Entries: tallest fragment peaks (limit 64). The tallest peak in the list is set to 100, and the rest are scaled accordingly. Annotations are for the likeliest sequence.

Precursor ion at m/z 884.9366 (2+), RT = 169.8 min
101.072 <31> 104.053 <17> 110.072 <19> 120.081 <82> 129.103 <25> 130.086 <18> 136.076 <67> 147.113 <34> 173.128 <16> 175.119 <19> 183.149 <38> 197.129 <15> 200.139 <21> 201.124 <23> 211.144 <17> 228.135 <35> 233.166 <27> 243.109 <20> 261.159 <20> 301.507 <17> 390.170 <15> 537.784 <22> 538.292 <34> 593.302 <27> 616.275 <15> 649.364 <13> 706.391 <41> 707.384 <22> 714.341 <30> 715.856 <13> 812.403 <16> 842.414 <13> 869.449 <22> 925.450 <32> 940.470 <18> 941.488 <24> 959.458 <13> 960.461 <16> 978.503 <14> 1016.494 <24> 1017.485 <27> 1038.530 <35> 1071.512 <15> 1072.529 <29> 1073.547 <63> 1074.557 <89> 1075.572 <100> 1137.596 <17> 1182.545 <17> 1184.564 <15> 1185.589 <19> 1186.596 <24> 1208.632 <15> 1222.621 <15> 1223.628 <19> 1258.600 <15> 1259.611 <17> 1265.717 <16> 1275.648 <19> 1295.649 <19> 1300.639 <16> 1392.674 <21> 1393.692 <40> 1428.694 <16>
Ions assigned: y1 +R at 175.119; y8 at 925.450; y9 +L at 1038.530; y10 +V at 1137.596; y11 +A at 1208.632; y12 +S at 1295.649; b2 +NL at 228.135; a2 at 200.139; Imm-M at 104.053; Imm-H at 110.072
Suggested sequence: NLDMSAVLAEINHADR
Estimated confidence: 90%
Share of listed intensity explained: 14% | Backbone bonds with an ion: 7 of 15 | Precursor neutral mass: 1767.859 Da | Order not shown by the fragments: N1-L2, D3-M4, A9-D15

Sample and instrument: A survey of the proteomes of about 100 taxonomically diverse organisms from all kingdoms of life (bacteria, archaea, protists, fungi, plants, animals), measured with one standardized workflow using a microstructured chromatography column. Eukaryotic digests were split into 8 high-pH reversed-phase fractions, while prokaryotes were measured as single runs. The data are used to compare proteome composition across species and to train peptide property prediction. Conditions of this sample: organism: Gallus gallus; fraction: high-pH fraction 7. Digestion: trypsin. Fragment spectra were generated by HCD and measured on Q Exactive.